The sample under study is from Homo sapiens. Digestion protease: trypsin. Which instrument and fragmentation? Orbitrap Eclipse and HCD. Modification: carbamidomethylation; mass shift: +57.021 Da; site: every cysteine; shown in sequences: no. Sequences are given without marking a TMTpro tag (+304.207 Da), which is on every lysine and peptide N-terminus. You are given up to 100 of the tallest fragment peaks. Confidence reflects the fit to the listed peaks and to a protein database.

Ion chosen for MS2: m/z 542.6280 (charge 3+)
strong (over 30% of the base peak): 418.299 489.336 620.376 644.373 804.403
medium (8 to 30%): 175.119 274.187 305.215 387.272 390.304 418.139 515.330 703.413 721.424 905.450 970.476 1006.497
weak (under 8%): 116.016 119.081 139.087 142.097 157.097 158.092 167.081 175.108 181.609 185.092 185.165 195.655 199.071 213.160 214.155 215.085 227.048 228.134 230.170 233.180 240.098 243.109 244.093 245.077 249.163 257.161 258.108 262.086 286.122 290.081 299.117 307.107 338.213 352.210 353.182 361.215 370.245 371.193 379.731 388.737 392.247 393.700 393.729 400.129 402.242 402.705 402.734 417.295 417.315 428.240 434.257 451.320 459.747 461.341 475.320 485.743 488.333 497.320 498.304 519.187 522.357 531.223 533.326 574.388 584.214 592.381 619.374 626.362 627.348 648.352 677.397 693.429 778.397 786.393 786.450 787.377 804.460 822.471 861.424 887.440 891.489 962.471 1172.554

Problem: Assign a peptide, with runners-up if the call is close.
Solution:
1) IAMTTCEQIVR 99%

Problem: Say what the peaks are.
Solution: 489.34 = b2 | 418.30 = b1 | 804.40 = y6 | 620.38 = b3 | 644.37 = y5 | 515.33 = y4 | 175.12 = y1 | 905.45 = y7 | 390.30 = a1 | 274.19 = y2 | 703.41 = b4-H2O | 387.27 = y3 | 305.22 = cleaved tag | 1006.50 = y8 | 418.14 = int. CEQ | 721.42 = b4 | 498.30 = y4-NH3 | 262.09 = int. TC | 592.38 = a3 | 290.08 = int. CE | 257.16 = y2-NH3 | 626.36 = y5-H2O | 804.46 = b5-H2O | 258.11 = int. EQ | 461.34 = a2 | 240.10 = int. EQ-H2O | 158.09 = y1-NH3 | 822.47 = b5 | 787.38 = y6-NH3 | 497.32 = y4-H2O | 531.22 = int. CEQI | 353.18 = int. EQI-H2O | 887.44 = y7-H2O | 402.71 = y6++ | 693.43 = a4 | 519.19 = int. TCEQ | 627.35 = y5-NH3 | 371.19 = int. EQI | 185.17 = int. IV-CO | 393.70 = y6-H2O++ | 370.25 = y3-NH3 | 786.39 = y6-H2O | 400.13 = int. CEQ-H2O | 213.16 = int. IV

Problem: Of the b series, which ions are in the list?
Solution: b1, b2, b3, b4 and b5.